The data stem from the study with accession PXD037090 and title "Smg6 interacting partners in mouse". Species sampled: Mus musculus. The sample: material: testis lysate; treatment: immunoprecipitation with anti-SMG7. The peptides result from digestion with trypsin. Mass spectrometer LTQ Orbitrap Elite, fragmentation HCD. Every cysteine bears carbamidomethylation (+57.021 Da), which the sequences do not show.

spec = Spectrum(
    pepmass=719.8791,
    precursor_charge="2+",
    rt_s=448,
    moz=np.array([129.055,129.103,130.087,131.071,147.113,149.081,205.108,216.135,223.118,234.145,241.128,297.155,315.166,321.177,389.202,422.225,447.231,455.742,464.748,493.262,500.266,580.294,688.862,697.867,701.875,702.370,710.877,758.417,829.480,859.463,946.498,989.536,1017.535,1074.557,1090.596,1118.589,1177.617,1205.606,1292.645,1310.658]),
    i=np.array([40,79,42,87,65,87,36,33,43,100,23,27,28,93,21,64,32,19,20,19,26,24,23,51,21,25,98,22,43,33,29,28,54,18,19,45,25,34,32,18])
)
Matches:
- TTLRQSATSATSSK: high, 99%
Formula: C57H103N19O24 | Error: +0.9 ppm | Protein: Inositol 1,4,5-trisphosphate-gated calcium channel ITPR2 (Itpr2, Q9Z329) | Species: Mus musculus | Neutral mass: 1437.744 Da | Residues the ladder does not order: T1-A7
Annotated peaks: y(1) (147.113) | y(2) (234.145) | y(3) (321.177) | y(4) (422.225) | y(5) (493.262) | y(6) (580.294) | b(7) (758.417) | b(8) (859.463) | b(9) (946.498) | b(10) (1017.535) | b(11) (1118.589) | b(12) (1205.606) | b(13) (1292.645) | y(1)-H2O (129.103) | y(1)-NH3 (130.087) | y(2)-H2O (216.135) | b(9)-H2O++ (464.748) | b(10)-H2O++ (500.266) | a(10) (989.536) | a(12) (1177.617) | precursor-H2O++ (710.877)